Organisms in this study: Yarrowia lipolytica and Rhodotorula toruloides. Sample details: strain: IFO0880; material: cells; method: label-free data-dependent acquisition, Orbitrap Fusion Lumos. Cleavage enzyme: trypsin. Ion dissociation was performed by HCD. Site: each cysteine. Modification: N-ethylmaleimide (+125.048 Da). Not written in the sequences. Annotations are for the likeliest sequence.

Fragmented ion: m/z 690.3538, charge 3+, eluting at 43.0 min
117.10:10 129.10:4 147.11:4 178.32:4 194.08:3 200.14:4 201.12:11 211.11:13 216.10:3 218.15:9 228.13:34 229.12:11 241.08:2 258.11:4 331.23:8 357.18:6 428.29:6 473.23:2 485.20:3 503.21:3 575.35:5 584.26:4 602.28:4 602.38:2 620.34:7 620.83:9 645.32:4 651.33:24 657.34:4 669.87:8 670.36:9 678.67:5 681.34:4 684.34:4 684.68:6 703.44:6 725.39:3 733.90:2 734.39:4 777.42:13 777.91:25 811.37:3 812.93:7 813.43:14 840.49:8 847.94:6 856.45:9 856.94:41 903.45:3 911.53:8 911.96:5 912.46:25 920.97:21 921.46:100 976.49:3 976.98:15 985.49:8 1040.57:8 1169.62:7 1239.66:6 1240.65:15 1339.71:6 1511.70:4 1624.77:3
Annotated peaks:
  921.46 y18^2
  856.94 y17^2
  228.13 b2
  912.46 y18-H2O^2
  777.91 y15^2
  1240.65 y12
  976.98 y19-NH3^2
  813.43 y16^2
  211.11 b2-NH3
  201.12 y2-NH3
  218.15 y2
  620.83 y12^2
  670.36 y13^2
  911.53 y9
  985.49 y19^2
  1040.57 y10
  840.49 y8
  331.23 y3
  1169.62 y11
  847.94 y17-H2O^2
  1339.71 y13
  357.18 b3
  703.44 y7
  684.68 prec-NH3^3
  200.14 a2
  684.34 prec-H2O^3
  734.39 y14^2
  602.28 b6
  147.11 y1
  584.26 b6-H2O
  258.11 int QE
  129.10 y1-H2O
  725.39 y14-H2O^2
  216.10 int SQ
  811.37 b16-H2O^2
  976.49 y19-H2O^2
  602.38 y6
Potential peptides:
  VQESASQVAQ[+0.9840]EAHTTAVIAK | 99%
Mods: deamidation on Q10 | Explained intensity: 71% | Cleavages seen: 17 of 19 | Residues whose order the peaks leave open: T15-V17